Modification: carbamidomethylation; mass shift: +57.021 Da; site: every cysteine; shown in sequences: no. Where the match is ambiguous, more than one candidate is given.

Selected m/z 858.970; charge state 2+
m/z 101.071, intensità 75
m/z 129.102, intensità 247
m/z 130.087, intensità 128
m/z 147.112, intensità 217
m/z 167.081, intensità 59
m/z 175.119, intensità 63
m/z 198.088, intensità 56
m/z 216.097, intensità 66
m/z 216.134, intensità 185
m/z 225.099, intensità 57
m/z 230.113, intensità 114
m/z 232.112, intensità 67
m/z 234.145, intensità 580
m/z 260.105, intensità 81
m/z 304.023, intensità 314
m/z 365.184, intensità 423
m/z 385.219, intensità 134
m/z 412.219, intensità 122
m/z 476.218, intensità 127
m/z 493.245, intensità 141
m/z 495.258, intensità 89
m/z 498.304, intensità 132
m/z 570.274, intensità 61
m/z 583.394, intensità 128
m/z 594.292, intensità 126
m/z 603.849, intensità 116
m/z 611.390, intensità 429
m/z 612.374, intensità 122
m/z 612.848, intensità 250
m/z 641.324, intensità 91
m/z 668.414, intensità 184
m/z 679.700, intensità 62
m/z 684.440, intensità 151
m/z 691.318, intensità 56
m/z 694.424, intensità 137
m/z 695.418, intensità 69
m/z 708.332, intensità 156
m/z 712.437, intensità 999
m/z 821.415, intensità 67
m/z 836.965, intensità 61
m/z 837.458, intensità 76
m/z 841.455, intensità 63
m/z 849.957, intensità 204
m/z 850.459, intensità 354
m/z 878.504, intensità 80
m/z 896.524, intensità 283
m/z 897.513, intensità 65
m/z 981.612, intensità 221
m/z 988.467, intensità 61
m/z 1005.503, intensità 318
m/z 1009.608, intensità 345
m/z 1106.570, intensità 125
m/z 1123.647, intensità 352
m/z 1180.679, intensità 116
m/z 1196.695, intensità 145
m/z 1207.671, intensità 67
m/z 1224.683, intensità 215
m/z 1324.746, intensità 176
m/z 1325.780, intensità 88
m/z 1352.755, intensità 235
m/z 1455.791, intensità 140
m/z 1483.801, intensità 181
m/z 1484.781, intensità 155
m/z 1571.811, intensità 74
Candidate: RVEILTPSLNTQMSK
Confidence: very high
Modified residues: none
Calculated mass: 1715.9240 Da
Share of listed intensity explained: 83%
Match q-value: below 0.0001
Species: Helicobacter cinaedi
Neutral mass: 1715.925 Da
What each peak is:
- y1+, 147.112
- y2+, 234.145
- y3+, 365.184
- y4+, 493.245
- y5+, 594.292
- y6+, 708.332
- y7+, 821.415
- y9+, 1005.503
- y10+, 1106.570
- b3+, 385.219
- b4+, 498.304
- b5+, 611.390
- b6+, 712.437
- b8+, 896.524
- b9+, 1009.608
- b10+, 1123.647
- b11+, 1224.683
- b11++, 612.848
- b12+, 1352.755
- b13+, 1483.801
- y1-H2O+, 129.102
- y1-NH3+, 130.087
- y2-H2O+, 216.134
- y4-NH3+, 476.218
- y6-NH3+, 691.318
- y9-NH3+, 988.467
- b6-H2O+, 694.424
- b6-NH3+, 695.418
- b8-H2O+, 878.504
- b11-NH3+, 1207.671
- b11-H2O++, 603.849
- a5+, 583.394
- a6+, 684.440
- a9+, 981.612
- a11+, 1196.695
- a13+, 1455.791
- prec-H2O++, 849.957
- prec-NH3++, 850.459
- NT-H2O internal, 198.088
- NT internal, 216.097
- TQ internal, 230.113
- QM-CO internal, 232.112
- QM internal, 260.105
- PSLN internal, 412.219
- PSLNTQ internal, 641.324
- imm. Q, 101.071

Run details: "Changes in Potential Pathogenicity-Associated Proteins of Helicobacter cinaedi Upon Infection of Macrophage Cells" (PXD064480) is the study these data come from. The biological source of the sample is Helicobacter cinaedi CCUG 18818 = ATCC BAA-847. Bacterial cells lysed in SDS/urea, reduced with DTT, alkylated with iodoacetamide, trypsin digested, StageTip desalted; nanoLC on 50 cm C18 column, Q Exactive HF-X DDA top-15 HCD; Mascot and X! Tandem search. Sample details: strain: ATCC BAA-847. Cleavage enzyme: trypsin.